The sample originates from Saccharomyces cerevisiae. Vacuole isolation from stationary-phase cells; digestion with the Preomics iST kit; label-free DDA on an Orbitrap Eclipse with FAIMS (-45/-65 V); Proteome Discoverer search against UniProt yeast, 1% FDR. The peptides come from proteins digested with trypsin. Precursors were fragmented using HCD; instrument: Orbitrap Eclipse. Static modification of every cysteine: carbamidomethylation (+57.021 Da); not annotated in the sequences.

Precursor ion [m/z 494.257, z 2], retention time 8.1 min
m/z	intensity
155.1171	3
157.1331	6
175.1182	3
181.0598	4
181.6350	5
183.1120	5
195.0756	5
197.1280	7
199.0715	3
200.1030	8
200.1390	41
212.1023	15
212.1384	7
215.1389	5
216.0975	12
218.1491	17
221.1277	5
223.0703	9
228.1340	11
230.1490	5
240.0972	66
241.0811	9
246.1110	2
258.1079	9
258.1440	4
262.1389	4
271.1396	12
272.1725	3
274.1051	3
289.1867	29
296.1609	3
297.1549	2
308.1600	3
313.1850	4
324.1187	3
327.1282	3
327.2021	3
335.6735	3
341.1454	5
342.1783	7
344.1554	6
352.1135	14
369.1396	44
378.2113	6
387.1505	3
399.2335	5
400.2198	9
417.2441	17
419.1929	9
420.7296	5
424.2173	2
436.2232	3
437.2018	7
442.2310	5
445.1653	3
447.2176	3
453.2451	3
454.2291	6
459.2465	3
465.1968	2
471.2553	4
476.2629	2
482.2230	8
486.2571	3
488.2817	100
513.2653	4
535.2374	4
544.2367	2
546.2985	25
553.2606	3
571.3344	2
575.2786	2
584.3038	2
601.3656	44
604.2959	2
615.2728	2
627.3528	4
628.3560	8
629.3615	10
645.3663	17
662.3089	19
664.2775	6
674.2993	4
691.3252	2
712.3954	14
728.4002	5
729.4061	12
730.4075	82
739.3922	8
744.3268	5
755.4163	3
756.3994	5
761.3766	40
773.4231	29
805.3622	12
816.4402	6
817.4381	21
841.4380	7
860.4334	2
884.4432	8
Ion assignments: 200.1030 internal-AQ, 200.1390 y2-H2O, 218.1491 y2, 240.0972 b2-H2O, 241.0811 b2-NH3, 258.1079 b2, 271.1396 internal-AQA, 289.1867 y3, 313.1850 internal-IAQ, 342.1783 internal-AQAA, 369.1396 b3-H2O, 387.1505 b3, 399.2335 y4-H2O, 400.2198 y4-NH3, 417.2441 y4, 420.7296 y8-H2O^2+, 442.2310 internal-QEIA, 471.2553 y5-NH3, 482.2230 b4-H2O, 488.2817 y5, 553.2606 b5-H2O, 601.3656 y6, 712.3954 y7-H2O, 730.4075 y7, 841.4380 y8-NH3
First choice: EQEIAQAAK
Confidence in the match: 99%
Modifications: none
Chemical formula: C41H70N12O16
Explained intensity: 53%
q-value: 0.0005
From protein: ADP-ribosylation factor-binding protein GGA2 (GGA2, P38817)
Location: 194-202
Species: Saccharomyces cerevisiae
Neutral mass: 986.499 Da
Order not fixed by the main ion series: E1-Q2, A8-K9